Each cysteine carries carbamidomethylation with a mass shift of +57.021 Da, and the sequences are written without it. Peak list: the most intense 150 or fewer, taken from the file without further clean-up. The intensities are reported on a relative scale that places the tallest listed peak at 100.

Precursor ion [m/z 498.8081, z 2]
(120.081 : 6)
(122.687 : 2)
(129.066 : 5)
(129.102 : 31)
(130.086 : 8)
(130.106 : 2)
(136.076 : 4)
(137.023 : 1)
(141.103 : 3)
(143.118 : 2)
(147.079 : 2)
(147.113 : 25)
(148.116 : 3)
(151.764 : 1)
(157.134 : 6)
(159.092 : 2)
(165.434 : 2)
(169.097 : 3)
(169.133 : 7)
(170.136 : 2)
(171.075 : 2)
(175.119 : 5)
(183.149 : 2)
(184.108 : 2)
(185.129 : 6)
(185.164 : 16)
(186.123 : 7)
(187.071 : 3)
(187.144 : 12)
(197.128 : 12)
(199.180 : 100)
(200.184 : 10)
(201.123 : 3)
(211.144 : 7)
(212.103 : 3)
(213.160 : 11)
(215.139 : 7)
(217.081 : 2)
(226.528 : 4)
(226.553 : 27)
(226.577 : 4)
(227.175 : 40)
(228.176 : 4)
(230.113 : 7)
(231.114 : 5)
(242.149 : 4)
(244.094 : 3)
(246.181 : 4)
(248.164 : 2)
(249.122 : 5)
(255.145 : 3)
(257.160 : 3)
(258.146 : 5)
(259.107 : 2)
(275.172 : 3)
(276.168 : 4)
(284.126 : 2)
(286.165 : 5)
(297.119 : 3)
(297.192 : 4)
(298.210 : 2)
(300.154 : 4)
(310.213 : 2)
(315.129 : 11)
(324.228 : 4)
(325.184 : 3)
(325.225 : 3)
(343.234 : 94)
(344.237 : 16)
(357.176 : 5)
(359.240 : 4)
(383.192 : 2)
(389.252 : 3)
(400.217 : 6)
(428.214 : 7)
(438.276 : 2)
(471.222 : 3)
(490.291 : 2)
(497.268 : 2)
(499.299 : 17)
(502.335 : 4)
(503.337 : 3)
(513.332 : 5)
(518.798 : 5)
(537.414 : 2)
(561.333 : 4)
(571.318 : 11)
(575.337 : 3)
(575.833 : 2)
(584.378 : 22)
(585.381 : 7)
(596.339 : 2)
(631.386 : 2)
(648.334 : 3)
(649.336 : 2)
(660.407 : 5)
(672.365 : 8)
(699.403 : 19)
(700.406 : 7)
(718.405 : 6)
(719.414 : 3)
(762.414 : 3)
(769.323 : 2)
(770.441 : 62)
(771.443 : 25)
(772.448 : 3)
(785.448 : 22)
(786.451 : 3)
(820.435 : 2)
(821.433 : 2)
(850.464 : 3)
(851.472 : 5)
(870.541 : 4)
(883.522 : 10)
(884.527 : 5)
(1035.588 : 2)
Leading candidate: LLADAGIPVK
Assignment confidence: almost certain
Next best: none in contention
Monoisotopic mass: 995.6015 Da; Matched intensity: 62%; Cleavages seen: 7 of 9; Protein: AICAR transformylase/IMP cyclohydrolase PurH (Ferpe_1480, H9UDF6)
Peak annotations:
ion	m/z
internal-AG	129.066
y1-H2O	129.102
y1-NH3	130.086
y1-H2O isotope	130.106
y1	147.113
y1 isotope	148.116
internal-LA-CO	157.134
internal-PV-CO	169.133
internal-PV-CO isotope	170.136
internal-IP-CO	183.149
internal-LA	185.129
internal-AD	187.071
internal-PV	197.128
a2	199.180
a2 isotope	200.184
internal-IP	211.144
b2	227.175
b2 isotope	228.176
internal-AGI	242.149
internal-DAG	244.094
y2	246.181
b3	298.210
internal-LAD	300.154
internal-IPV	310.213
internal-ADAG	315.129
y3-H2O	325.225
y3	343.234
y3 isotope	344.237
internal-DAGI	357.176
prec-NH3++	490.291
y6	584.378
y6 isotope	585.381
y7	699.403
y7 isotope	700.406
y8	770.441
y8 isotope	771.443
y8 2nd isotope	772.448
y9	883.522
y9 isotope	884.527

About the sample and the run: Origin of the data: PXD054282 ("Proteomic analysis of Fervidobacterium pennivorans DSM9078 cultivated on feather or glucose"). The sample derives from Fervidobacterium pennivorans DSM 9078. Recorded for this sample: strain: DSM 9078; genome: CP003260. The sample was digested using trypsin. Acquisition instrument: Orbitrap Exploris 480.